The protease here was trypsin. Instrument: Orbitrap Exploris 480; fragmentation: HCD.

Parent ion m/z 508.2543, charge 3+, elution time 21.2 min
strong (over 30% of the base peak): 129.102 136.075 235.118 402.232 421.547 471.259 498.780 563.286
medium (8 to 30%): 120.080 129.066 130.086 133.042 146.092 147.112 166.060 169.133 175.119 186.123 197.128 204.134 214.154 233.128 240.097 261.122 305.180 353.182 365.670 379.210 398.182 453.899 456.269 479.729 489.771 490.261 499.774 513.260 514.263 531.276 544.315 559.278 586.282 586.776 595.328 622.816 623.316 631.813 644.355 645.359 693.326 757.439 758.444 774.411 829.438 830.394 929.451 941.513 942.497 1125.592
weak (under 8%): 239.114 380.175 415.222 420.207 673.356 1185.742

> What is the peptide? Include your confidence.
{"YPHPVVHC[Carbamidomethyl]LDASK": "confident"}

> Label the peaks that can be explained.
* 129.10 = y1-H2O
* 130.09 = y1-NH3
* 133.04 = immonium C(cam)
* 136.08 = immonium Y
* 147.11 = y1
* 233.13 = a2
* 239.11 = b4-H2O++
* 261.12 = b2
* 305.18 = y3
* 380.18 = b3-H2O
* 398.18 = b3
* 420.21 = y4
* 421.55 = y11+++
* 453.90 = y12+++
* 563.29 = y10++
* 622.82 = y11-H2O++
* 623.32 = y11-NH3++
* 631.81 = y11++
* 693.33 = y6
* 830.39 = y7
* 929.45 = y8
* 1125.59 = y10